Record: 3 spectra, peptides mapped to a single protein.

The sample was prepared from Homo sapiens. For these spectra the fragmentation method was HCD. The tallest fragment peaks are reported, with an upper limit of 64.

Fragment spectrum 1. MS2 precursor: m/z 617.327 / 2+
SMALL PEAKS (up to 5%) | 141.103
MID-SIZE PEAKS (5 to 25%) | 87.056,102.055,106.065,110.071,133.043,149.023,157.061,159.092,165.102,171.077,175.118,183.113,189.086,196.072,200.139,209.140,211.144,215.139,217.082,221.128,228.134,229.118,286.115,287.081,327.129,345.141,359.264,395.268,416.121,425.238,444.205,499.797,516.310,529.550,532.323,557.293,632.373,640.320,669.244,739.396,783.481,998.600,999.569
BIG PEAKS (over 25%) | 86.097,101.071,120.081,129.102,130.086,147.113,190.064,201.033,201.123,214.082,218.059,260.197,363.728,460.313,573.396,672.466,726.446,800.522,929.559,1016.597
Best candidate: GC[Carbamidomethyl]SEQVLTVLK
How sure: 99%
Next best: none
Interpreted peaks: {"y1": 147.113, "y2": 260.197, "y3": 359.264, "y4": 460.313, "y5": 573.396, "y6": 672.466, "y7": 800.522, "y8": 929.559, "y9": 1016.597, "b2": 218.059, "y1-18": 129.102, "y1-17": 130.086, "y9-17": 999.569, "y9-18^2": 499.797, "b3-18": 287.081, "b4-18": 416.121, "a2": 190.064, "int(TV-18)": 183.113, "int(SE-28)": 189.086, "int(QV-28)": 200.139, "int(TV)": 201.123, "int(LT)": 215.139, "int(SE)": 217.082, "int(QV)": 228.134, "int(SEQ-18)": 327.129, "int(SEQ)": 345.141, "int(SEQV)": 444.205, "L/I immonium": 86.097, "Q immonium": 101.071, "E immonium": 102.055, "C(cam) immonium": 133.043}

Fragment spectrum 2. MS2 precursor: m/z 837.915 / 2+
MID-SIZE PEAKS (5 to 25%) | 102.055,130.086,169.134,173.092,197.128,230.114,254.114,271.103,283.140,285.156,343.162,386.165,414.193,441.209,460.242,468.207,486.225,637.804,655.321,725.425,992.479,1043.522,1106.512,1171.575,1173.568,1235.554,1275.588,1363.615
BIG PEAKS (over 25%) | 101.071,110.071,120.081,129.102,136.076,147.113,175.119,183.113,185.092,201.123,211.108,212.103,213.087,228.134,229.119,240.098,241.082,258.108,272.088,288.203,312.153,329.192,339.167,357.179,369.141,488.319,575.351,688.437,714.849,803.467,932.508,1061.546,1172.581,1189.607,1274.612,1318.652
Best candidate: EVQEQEEDISSLIR
How sure: 99%
Next best: none
Interpreted peaks: {"y1": 175.119, "y2": 288.203, "y4": 488.319, "y5": 575.351, "y6": 688.437, "y7": 803.467, "y8": 932.508, "y9": 1061.546, "y10": 1189.607, "y11": 1318.652, "b2": 229.119, "b3": 357.179, "b4": 486.225, "y9-18": 1043.522, "y10-17": 1172.581, "y12-18^2": 714.849, "b2-18": 211.108, "b3-18": 339.167, "b4-18": 468.207, "a1": 102.055, "a2": 201.123, "int(VQ)": 228.134, "int(QE-28)": 230.114, "int(QE-18)": 240.098, "int(QE)": 258.108, "int(QEQ)": 386.165, "Q immonium": 101.071}

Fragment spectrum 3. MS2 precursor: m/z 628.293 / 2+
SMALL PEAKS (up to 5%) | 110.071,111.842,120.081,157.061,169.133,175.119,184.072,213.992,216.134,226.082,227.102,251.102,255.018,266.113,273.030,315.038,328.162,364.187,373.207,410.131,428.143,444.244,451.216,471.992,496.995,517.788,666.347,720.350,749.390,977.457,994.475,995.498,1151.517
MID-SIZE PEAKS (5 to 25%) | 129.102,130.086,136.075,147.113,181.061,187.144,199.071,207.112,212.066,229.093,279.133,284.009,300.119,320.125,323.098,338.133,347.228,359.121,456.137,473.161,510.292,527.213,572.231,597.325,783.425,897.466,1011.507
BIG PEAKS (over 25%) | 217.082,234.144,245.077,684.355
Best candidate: DENNVSSYLSK
How sure: 99%
Next best: none
Interpreted peaks: {"y1": 147.113, "y2": 234.144, "y3": 347.228, "y4": 510.292, "y5": 597.325, "y6": 684.355, "y7": 783.425, "y8": 897.466, "y9": 1011.507, "b2": 245.077, "b3": 359.121, "b4": 473.161, "b5": 572.231, "y1-18": 129.102, "y1-17": 130.086, "y2-18": 216.134, "y6-18": 666.347, "y9-17": 994.475, "b4-17": 456.137, "a2": 217.082, "int(NN)": 229.093, "int(SY)": 251.102, "int(SSY-18)": 320.125, "int(NNV)": 328.162, "int(SSY)": 338.133, "int(SYL)": 364.187, "int(SSYL)": 451.216, "Y immonium": 136.075}

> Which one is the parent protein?
DNA-dependent protein kinase catalytic subunit (PRKDC, P78527).